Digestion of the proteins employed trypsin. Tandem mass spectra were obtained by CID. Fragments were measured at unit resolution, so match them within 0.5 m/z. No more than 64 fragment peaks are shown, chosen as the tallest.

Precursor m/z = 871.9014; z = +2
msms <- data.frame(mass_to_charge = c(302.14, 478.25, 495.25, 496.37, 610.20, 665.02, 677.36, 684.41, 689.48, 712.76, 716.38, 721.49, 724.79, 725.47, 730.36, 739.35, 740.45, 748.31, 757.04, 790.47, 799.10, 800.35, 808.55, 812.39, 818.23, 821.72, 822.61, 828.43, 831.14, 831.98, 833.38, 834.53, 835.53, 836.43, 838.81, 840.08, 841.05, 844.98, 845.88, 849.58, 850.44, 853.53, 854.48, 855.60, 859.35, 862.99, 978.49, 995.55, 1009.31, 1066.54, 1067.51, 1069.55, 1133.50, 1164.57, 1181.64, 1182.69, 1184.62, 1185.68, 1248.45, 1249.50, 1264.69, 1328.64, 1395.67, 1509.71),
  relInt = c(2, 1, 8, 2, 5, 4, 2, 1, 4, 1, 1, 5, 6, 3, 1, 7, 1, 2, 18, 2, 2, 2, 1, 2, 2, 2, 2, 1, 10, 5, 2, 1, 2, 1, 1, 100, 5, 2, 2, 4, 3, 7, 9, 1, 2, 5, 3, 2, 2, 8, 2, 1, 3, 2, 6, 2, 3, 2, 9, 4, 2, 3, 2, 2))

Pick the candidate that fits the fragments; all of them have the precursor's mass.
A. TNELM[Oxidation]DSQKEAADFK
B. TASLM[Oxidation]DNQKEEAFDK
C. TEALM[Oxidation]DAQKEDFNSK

Answer: C (TEALM[Oxidation]DAQKEDFNSK).

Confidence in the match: very high, 99%
Peak assignments: b3 at 302.14, y4 at 495.25, y4 M+1 at 496.37, y5 at 610.20, y11(2+) at 665.02, y6 at 739.35, y6 M+1 at 740.45, b7 at 748.31, y13(2+) at 757.04, b8-NH3 at 859.35, precursor-H2O(2+) at 862.99, y8-NH3 at 978.49, y8 at 995.55, y9 at 1066.54, y9 M+1 at 1067.51, b10 at 1133.50, y10 at 1181.64, y10 M+1 at 1182.69, b11 at 1248.45, b11 M+1 at 1249.50, y11 at 1328.64